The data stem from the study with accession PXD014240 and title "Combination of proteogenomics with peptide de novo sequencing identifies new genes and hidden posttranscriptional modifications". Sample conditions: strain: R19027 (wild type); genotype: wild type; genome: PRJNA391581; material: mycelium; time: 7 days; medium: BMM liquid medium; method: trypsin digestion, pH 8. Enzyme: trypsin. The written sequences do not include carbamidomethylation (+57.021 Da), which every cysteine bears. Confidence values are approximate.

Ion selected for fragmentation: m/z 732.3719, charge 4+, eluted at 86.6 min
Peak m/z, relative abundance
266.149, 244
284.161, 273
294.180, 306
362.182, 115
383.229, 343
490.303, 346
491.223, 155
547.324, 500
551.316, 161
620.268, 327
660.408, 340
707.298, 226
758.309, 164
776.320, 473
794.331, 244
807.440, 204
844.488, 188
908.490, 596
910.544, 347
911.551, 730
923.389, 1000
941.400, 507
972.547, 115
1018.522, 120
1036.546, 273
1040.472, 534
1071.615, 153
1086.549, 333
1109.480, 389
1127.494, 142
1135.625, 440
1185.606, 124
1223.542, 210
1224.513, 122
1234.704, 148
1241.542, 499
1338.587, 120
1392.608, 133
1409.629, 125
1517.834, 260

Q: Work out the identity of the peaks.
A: {"y2": 294.18, "y4": 490.30, "y5": 547.32, "y6": 660.41, "y7": 807.44, "y8": 908.49, "y9": 1036.55, "y10": 1135.63, "y14": 1517.83, "b3": 362.18, "b4": 491.22, "b5": 620.27, "b6": 707.30, "b7": 794.33, "b8": 941.40, "b9": 1040.47, "b10": 1127.49, "b11": 1241.54, "b12": 1338.59, "b13": 1409.63, "y8-64": 844.49, "y9-64": 972.55, "y10-64": 1071.62, "b7-18": 776.32, "b8-18": 923.39, "b10-18": 1109.48, "b11-18": 1223.54, "b11-17": 1224.51, "b13-17": 1392.61, "internal-PAP": 266.15, "internal-PSV": 284.16, "internal-PSVV": 383.23, "internal-PAPSVV": 551.32}

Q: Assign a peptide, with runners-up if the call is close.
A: (-17.03)-QLHEESSFVSNPAPSVVVQTM(+15.99)LGPVFK 0.99

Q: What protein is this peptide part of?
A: Translation elongation factor IF5A C-terminal domain-containing protein (SMACR_01601, A0A8S8ZZ67), residues 78 to 104.